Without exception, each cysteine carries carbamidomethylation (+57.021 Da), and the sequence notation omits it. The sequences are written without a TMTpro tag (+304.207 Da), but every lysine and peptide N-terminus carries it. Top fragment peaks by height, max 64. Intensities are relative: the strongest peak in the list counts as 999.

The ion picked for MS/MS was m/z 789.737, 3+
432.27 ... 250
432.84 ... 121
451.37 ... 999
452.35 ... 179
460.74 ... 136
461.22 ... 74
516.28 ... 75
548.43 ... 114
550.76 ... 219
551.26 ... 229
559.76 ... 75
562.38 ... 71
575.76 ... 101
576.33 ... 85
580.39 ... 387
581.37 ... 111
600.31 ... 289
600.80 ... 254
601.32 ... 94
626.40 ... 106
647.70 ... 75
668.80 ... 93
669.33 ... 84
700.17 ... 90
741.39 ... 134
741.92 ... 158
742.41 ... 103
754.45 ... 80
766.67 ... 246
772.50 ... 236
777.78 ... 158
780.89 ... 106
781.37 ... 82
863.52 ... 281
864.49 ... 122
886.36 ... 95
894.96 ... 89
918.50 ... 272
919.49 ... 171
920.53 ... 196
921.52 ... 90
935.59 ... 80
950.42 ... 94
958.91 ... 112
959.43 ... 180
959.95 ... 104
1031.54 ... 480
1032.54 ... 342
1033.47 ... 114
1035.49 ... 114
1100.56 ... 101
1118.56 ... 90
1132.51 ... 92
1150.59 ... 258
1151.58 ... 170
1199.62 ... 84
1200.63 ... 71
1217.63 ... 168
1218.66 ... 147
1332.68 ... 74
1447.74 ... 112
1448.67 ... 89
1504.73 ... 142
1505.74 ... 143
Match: ASYYEISVDDGPWEK, 99%
Chemical formula: C96[13C]14H161N19[15N]4O34; Backbone bonds with an ion: 10 of 14; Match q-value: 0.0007; Source protein: NAD kinase 2, mitochondrial (NADK2, Q4G0N4); Position in protein: 288-302; Species: Homo sapiens; Order not shown by the fragments: A1-Y3, Y4-E5, P12-W13
Fragment ions:
432.27 ... 250 y4^2
432.84 ... 121 ?
451.37 ... 999 y1
452.35 ... 179 y1 13C
460.74 ... 136 y5^2
461.22 ... 74 ?
516.28 ... 75 b6^2
548.43 ... 114 ?
550.76 ... 219 b7-18^2
551.26 ... 229 ?
559.76 ... 75 b7^2
562.38 ... 71 y2-18
575.76 ... 101 y7^2
576.33 ... 85 ?
580.39 ... 387 y2
581.37 ... 111 y2 13C
600.31 ... 289 b8-18^2
600.80 ... 254 ?
601.32 ... 94 ?
626.40 ... 106 b3
647.70 ... 75 ?
668.80 ... 93 y9^2
669.33 ... 84 ?
700.17 ... 90 ?
741.39 ... 134 ?
741.92 ... 158 ?
742.41 ... 103 ?
754.45 ... 80 ?
766.67 ... 246 ?
772.50 ... 236 ?
777.78 ... 158 ?
780.89 ... 106 ?
781.37 ... 82 ?
863.52 ... 281 y4
864.49 ... 122 y4 13C
886.36 ... 95 ?
894.96 ... 89 ?
918.50 ... 272 b5
919.49 ... 171 b5 13C
920.53 ... 196 y5
921.52 ... 90 y5 13C
935.59 ... 80 ?
950.42 ... 94 ?
958.91 ... 112 ?
959.43 ... 180 b14^2
959.95 ... 104 ?
1031.54 ... 480 b6
1032.54 ... 342 b6 13C
1033.47 ... 114 ?
1035.49 ... 114 y6
1100.56 ... 101 b7-18
1118.56 ... 90 b7
1132.51 ... 92 ?
1150.59 ... 258 y7
1151.58 ... 170 y7 13C
1199.62 ... 84 b8-18
1200.63 ... 71 b8-18 13C
1217.63 ... 168 b8
1218.66 ... 147 b8 13C
1332.68 ... 74 b9
1447.74 ... 112 b10
1448.67 ... 89 b10 13C
1504.73 ... 142 b11
1505.74 ... 143 b11 13C

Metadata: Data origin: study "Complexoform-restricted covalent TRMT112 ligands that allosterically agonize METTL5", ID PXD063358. The sample derives from Homo sapiens. The sample: strain: Ramos; material: cells; extract: streptavidin enrichment of probe-labelled proteins (protein-directed ABPP); method: TMT multiplex, MS3, Orbitrap; multiplexed conditions: DMSO or competitors FWG-1A, FWG-1B, FWG-2A, FWG-2B (50 µM, 3 h) followed by alkyne probes FWG-3A, FWG-3B, FWG-4A, FWG-4B (10 µM, 1 h); fraction: 06. The digestion used trypsin. Peptides were fragmented with CID. Fragment masses are of low resolution, good to about 0.5 m/z.